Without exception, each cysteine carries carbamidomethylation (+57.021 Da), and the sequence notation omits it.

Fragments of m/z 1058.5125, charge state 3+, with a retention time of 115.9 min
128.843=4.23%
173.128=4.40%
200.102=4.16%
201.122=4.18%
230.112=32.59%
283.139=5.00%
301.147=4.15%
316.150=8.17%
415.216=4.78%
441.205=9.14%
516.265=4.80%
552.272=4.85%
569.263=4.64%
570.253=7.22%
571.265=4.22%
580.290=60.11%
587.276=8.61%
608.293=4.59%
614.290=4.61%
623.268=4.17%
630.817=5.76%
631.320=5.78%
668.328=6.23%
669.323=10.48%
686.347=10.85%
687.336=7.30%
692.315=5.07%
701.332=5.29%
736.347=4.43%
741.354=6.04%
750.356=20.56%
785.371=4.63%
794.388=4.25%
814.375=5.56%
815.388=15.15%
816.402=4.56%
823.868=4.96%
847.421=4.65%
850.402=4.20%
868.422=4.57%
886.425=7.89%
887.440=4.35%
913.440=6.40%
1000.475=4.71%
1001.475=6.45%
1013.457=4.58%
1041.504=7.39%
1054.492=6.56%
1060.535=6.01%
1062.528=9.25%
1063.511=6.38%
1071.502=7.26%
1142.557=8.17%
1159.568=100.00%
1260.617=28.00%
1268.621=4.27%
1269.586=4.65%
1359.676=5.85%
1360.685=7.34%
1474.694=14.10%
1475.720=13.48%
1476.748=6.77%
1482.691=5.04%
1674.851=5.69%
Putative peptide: QATSAQVEANASQNVSIDVTPPANVEAGNYK - near certain, 99%
PTMs: none
Peak assignments: 173.128 is SI-CO internal, 200.102 is b2, 201.122 is SI internal, 283.139 is b3-H2O, 301.147 is b3, 316.150 is SID internal, 415.216 is VSID internal, 441.205 is b5-H2O, 552.272 is y5, 569.263 is b6-H2O, 570.253 is b6-NH3, 580.290 is y11^2+, 587.276 is b6, 630.817 is y12^2+, 631.320 is y12^2+ M+1, 668.328 is b7-H2O, 669.323 is b7-NH3, 686.347 is b7, 815.388 is b8, 868.422 is b9-H2O, 886.425 is b9, 887.440 is y17^2+, 1000.475 is b10, 1054.492 is b11-NH3, 1062.528 is y10, 1071.502 is b11, 1142.557 is y11-NH3, 1159.568 is y11, 1260.617 is y12, 1269.586 is b13-NH3, 1359.676 is y13, 1360.685 is y13 M+1, 1474.694 is y14, 1482.691 is b15-NH3, 1674.851 is y16

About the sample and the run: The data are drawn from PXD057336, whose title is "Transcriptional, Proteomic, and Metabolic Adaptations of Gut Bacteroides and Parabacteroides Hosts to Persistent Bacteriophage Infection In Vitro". Protease for the digest: trypsin. MS/MS on Orbitrap Exploris 480, fragmentation by HCD.